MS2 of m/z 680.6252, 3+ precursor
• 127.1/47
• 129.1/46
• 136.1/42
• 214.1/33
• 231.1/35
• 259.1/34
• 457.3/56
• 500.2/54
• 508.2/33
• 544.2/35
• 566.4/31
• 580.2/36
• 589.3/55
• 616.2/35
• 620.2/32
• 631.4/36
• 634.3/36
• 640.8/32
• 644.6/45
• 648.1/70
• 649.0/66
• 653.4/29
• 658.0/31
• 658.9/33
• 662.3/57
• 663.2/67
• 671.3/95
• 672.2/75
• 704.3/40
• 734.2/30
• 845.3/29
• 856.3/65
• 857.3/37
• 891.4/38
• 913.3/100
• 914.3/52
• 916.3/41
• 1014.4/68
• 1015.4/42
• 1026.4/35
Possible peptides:
- (cam)-NSGSTETEYTGPSGDHTSR [0.35]
- NSGSTE(cam)TEYTGPSGDHTSR [0.25]
Same sequence; the site is what is uncertain.
Neutral mass: 2038.854 Da
Fragment matches, taking the likeliest candidate:
* 913.3 = y9
* 672.2 = y6
* 1014.4 = y10
* 856.3 = y8
* 457.3 = y9++
* 589.3 = y11++
* 500.2 = y4
* 914.3 = y9 iso1
* 1015.4 = y10 iso1
* 136.1 = immonium Y
* 704.3 = y13++ or b14-H2O++
* 891.4 = y17++
* 857.3 = y8 iso1
* 231.1 = a2
* 1026.4 = b9
* 259.1 = b2
* 508.2 = y10++
* 734.2 = b7
* 653.4 = y12++
* 845.3 = b8-H2O

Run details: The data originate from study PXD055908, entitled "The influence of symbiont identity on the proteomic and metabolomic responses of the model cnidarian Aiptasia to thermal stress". Sample origin: Exaiptasia diaphana. Recorded for this sample: material: host tissue fraction (symbionts removed). Proteolysis: trypsin. Setup: Orbitrap Fusion Lumos, HCD. Fragment m/z values are accurate only to about 0.5.